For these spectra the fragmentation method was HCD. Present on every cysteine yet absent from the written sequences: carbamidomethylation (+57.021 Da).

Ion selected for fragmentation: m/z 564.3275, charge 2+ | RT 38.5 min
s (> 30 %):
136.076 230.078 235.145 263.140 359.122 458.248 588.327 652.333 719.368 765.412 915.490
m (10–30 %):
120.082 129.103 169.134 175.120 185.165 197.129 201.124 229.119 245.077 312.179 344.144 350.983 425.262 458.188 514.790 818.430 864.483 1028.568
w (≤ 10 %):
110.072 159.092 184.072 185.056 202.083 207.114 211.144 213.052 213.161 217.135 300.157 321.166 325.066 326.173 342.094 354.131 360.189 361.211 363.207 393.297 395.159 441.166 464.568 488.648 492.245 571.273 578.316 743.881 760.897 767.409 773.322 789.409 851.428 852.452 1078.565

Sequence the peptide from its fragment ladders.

Precursor (2+) at m/z 564.3275: neutral mass 1126.640 Da.

y ladder, starting at 19.018 for water plus a proton, read from the C-terminus:
y1 175.120: +156.102 = R
y2 312.179: +137.059 = H
y3 425.262: +113.083 = L/I
y4 588.327: +163.065 = Y
y5 719.368: +131.041 = M
y6 818.430: +99.062 = V
y7 915.490: +97.060 = P
y8 1028.568: +113.078 = L/I
Last y ion to MH+: 99.08 = V

Record: peptide VLPVMYIHR, matched; mass 1126.632 Da, calculated. The masses do not tell L from I, so that choice is not read from the ladders.

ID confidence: confident
Ions assigned: y7 (915.490), y7(2+) (458.248), y5 (719.368), y4 (588.327), Imm-Y (136.076), internal PV-28 (169.134), y8(2+) (514.790), internal PV (197.129), y1 (175.120), y6 (818.430), y8 (1028.568), y3 (425.262), a2 (185.165), y2 (312.179), b2 (213.161), Imm-H (110.072), internal LP (211.144), y5(2+) (360.189)